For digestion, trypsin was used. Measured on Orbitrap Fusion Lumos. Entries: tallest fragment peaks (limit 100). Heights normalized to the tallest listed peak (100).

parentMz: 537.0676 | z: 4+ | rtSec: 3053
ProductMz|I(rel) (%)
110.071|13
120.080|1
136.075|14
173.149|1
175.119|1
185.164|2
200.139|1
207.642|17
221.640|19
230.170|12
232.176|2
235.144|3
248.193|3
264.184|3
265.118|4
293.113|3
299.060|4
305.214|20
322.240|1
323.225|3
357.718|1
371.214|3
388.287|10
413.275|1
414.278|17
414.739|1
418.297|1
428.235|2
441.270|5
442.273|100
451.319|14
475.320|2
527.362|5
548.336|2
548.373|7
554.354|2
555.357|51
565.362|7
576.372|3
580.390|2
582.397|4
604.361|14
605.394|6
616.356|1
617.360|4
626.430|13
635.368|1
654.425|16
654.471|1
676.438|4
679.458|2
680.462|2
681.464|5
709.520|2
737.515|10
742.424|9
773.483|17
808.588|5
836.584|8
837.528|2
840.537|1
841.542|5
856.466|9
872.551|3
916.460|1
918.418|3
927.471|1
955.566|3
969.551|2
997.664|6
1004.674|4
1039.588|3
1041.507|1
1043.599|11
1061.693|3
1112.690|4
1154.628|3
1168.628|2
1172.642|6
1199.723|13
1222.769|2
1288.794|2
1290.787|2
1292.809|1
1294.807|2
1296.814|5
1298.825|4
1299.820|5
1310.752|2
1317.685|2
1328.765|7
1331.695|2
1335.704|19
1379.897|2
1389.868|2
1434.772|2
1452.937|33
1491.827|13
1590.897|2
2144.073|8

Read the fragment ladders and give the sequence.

The 4+ precursor at m/z 537.0676 corresponds to a neutral mass of 2144.241 Da.

y series | from C-terminus | start H2O + H+ (19.018):
y1 451.319: +432.301 = K(+304.21)
y2 565.362: +114.043 = N
y3 997.664: +432.302 = K(+304.21)
y4 1112.690: +115.026 = D
y5 1199.723: +87.033 = S
y6 1328.765: +129.042 = E
y7 1491.827: +163.062 = Y
y8 1590.897: +99.070 = V
From the last y ion to the intact peptide (MH+): 554.35 = a gap that could be H + L/I, after taking off the terminal +304.21

Here is the b series, read from the N-terminus and starting from a proton (1.007):
b1 442.273: +441.266 = H with the terminal +304.21
b2 555.357: +113.084 = L/I
b3 654.425: +99.068 = V

The peptide matched here is (tmtpro)-HLVYESDK(tmtpro)NK(tmtpro); its mass is calculated as 2144.241 Da. Telling L from I takes more than these masses.

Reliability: almost certain, 99%
Marked peaks: {"H immonium": 110.071, "Y immonium": 136.075, "b1²⁺": 221.640, "internal YE-CO": 265.118, "internal YE": 293.113, "cleaved tag": 305.214, "a1": 414.278, "b1": 442.273, "y1": 451.319, "a2": 527.362, "y2-NH3": 548.336, "b2": 555.357, "y2": 565.362, "internal SDK(tmtpro)-H2O": 617.360, "a3": 626.430, "internal SDK(tmtpro)": 635.368, "b3": 654.425, "y3": 997.664, "y4": 1112.690, "y5": 1199.723, "y6-H2O": 1310.752, "y6": 1328.765, "y7": 1491.827, "y8": 1590.897}